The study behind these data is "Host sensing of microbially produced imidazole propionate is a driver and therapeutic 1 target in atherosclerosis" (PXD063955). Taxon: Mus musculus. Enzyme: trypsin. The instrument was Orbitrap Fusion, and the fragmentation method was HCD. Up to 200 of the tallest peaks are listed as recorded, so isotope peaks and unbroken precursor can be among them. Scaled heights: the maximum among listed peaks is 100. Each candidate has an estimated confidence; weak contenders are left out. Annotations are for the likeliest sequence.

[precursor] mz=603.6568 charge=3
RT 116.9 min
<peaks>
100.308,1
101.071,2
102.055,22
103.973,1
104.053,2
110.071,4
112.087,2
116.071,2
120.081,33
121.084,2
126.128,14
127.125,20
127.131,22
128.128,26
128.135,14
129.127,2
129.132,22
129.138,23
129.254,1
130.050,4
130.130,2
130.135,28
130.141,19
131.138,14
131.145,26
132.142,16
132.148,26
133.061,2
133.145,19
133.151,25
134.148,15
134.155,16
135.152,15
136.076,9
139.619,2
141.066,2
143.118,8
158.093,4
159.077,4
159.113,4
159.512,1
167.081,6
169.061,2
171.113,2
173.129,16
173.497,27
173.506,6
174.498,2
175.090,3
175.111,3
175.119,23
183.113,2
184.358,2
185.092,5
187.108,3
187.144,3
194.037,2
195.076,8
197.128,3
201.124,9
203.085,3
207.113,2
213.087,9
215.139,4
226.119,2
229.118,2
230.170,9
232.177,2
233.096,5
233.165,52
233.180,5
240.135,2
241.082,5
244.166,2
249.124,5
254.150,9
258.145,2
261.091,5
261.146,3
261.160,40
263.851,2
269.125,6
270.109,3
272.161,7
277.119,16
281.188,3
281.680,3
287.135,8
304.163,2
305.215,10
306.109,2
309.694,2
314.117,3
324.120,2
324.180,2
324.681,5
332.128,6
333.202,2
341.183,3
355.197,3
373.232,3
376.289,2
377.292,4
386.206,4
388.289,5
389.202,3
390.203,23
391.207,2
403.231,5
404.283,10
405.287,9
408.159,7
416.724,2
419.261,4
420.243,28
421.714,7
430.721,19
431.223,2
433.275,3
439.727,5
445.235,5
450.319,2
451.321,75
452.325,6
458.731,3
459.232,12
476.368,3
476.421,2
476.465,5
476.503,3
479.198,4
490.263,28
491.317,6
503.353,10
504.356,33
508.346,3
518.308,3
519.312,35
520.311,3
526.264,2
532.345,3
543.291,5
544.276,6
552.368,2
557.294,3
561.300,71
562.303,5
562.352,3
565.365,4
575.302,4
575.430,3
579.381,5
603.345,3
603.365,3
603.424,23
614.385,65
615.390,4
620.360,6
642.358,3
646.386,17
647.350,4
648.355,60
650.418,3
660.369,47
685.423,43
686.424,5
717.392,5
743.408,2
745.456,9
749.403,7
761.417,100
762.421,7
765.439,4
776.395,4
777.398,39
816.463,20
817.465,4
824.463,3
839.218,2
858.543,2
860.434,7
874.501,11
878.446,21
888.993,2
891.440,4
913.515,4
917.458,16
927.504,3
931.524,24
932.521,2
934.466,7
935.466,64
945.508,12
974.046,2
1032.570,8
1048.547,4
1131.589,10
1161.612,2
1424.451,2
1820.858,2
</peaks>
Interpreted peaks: E immonium 102.06 | R-NH3 immonium 112.09 | reporter ion 126.13 | reporter ion 127.13 | reporter ion 127.13 | reporter ion 128.13 | reporter ion 128.14 | reporter ion 129.13 | reporter ion 129.13 | reporter ion 129.14 | reporter ion 130.13 | reporter ion 130.14 | reporter ion 130.14 | reporter ion 131.14 | reporter ion 131.15 | reporter ion 132.14 | reporter ion 132.15 | reporter ion 133.15 | reporter ion 133.15 | reporter ion 134.15 | reporter ion 134.16 | reporter ion 135.15 | internal TG-H2O 141.07 | internal GI-CO 143.12 | y1-NH3+ 158.09 | internal TG 159.08 | internal SV-CO 159.11 | internal GI 171.11 | internal TV-CO 173.13 | y1+ 175.12 | internal TV-H2O 183.11 | internal SV 187.11 | internal IT-CO 187.14 | internal IT-H2O 197.13 | internal TV 201.12 | internal IT 215.14 | internal VE 229.12 | internal VAS-H2O 240.14 | internal TGI-H2O 254.15 | internal VAS 258.15 | internal TGI 272.16 | y2-NH3+ 287.14 | y2+ 304.16 | tag ion 305.22 | y3-NH3+ 386.21 | y3+ 403.23 | b1+ 420.24 | y4+ 490.26 | a2+ 491.32 | b2+ 519.31 | b2+ isotope 520.31 | y5-H2O+ 543.29 | y5-NH3+ 544.28 | y5+ 561.30 | y5+ isotope 562.30 | a3+ 620.36 | y6-H2O+ 642.36 | b3+ 648.36 | y6+ 660.37 | y7-H2O+ 743.41 | a4+ 749.40 | y7+ 761.42 | y7+ isotope 762.42 | b4+ 777.40 | b5-H2O+ 860.43 | y8+ 874.50 | b5+ 878.45 | y9-H2O+ 913.52 | b6-H2O+ 917.46 | y9+ 931.52 | y9+ isotope 932.52 | b6+ 935.47 | y10+ 1032.57 | b7+ 1048.55 | b8-H2O+ 1131.59 | y11+ 1161.61
Putative IDs:
- [TMTpro]-DVEETGITVASVER: very strong
Mods: a TMTpro tag on the N-terminus
Formula: C70[13C]7H130N18[15N]2O29
Theoretical neutral mass: 1807.9488 Da
Error: -0.1 ppm
Explained intensity: 56%
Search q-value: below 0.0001
Source protein: Zinc finger CCCH domain-containing protein 15 (Zc3h15, Q3TIV5)
Position in protein: 341-354
Taxon: Mus musculus
Precursor neutral mass: 1807.949 Da
Order not shown by the fragments: none